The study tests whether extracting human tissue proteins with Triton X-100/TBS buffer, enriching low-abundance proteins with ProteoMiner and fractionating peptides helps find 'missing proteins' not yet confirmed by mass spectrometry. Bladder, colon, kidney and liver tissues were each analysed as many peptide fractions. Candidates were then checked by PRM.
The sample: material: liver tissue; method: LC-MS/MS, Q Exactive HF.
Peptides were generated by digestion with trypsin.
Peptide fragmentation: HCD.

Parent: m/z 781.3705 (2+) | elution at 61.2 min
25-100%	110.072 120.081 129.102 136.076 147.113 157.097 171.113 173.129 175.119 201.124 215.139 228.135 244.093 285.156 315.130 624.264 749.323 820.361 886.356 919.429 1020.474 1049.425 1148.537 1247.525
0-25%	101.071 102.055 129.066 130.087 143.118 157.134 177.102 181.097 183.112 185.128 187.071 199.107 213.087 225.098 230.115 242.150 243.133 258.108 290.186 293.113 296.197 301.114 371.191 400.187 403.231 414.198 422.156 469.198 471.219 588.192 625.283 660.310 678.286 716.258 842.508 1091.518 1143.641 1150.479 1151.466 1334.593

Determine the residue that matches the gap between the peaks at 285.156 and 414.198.
The residue matching the gap of 129.042 is glutamate (E), residue mass 129.043.

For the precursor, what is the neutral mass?
1560.726 Da, found by subtracting 1.00728 from the m/z and multiplying the difference by 2.

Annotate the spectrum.
y1 +R (175.119) | y3 +LD (403.231) | y5 +C[Carbamidomethyl]D (678.286) | y6 +A (749.323) | y7 +A (820.361) | y8 +V (919.429) | y9 +T (1020.474) | y10 +A (1091.518) | y11 +G (1148.537) | y13 +GE (1334.593) | b1 +[Carbamyl]-L (157.097) | b2 +A (228.135) | b3 +G (285.156) | b4 +E (414.198) | b5 +G (471.219) | a1 (129.102) | AG-28 internal (101.071) | AG internal (129.066) | VA-28 internal (143.118) | VA internal (171.113) | TV-28 internal (173.129) | TV-18 internal (183.112) | GE internal (187.071) | TV internal (201.124) | GAT internal (230.115) | VAA internal (242.150) | GEG internal (244.093) | AGE internal (258.108) | AGEG internal (315.130) | imm(E) (102.055)

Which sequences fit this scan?
[Carbamyl]-LAGEGATVAAC[Carbamidomethyl]DLDR
Estimated confidence: confident, 99%